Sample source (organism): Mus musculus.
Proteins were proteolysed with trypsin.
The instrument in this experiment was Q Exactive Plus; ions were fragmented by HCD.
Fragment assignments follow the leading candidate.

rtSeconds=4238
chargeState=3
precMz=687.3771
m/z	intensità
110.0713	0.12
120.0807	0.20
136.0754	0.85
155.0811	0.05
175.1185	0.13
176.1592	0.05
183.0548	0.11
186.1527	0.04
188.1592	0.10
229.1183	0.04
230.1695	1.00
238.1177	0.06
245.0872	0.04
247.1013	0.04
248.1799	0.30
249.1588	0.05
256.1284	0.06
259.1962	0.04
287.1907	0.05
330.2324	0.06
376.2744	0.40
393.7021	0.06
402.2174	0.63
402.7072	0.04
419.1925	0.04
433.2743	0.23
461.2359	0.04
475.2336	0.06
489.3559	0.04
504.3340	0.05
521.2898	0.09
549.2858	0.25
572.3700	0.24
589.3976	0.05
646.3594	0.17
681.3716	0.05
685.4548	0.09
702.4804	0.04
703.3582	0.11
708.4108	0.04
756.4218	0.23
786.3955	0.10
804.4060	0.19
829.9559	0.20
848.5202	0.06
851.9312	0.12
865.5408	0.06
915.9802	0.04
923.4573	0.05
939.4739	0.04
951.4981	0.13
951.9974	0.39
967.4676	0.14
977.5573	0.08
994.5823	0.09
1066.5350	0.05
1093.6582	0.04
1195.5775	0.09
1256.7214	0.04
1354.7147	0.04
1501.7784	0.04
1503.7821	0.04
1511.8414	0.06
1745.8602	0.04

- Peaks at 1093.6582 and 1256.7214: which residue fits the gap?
  The match is tyrosine (Y): gap 163.0632, residue mass 163.0633.

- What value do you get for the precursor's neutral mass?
  In daltons, 2059.109, from (m/z − 1.00728) × 3.

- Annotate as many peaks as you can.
  376.2744 is y1 | 589.3976 is y3 | 702.4804 is y4 | 865.5408 is y5 | 433.2743 is y5²⁺ | 994.5823 is y6 | 1093.6582 is y7 | 1256.7214 is y8 | 1511.8414 is y11 | 756.4218 is y11²⁺ | 829.9559 is y12²⁺ | 287.1907 is b1 | 402.2174 is b2 | 549.2858 is b3 | 703.3582 is b5 | 804.4060 is b6 | 967.4676 is b7 | 1066.5350 is b8 | 1195.5775 is b9 | 572.3700 is y3-NH3 | 685.4548 is y4-NH3 | 848.5202 is y5-NH3 | 977.5573 is y6-NH3 | 786.3955 is b6-H2O | 259.1962 is a1 | 521.2898 is a3 | 939.4739 is a7 | 681.3716 is precursor-H2O³⁺ | 155.0811 is int PG | 229.1183 is int VE | 238.1177 is int PGT-H2O | 256.1284 is int PGT | 419.1925 is int PGTY | 120.0807 is F immonium | 136.0754 is Y immonium | 230.1695 is whole tag

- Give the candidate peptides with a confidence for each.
  (+229.16)-GDFPGTYVEYIGRK(+229.16)
Certainty: secure, 99%

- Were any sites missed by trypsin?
  1 missed, following R13.

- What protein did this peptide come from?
  Phosphatidylinositol 3-kinase regulatory subunit alpha (Pik3r1, P26450), residues 67 to 80.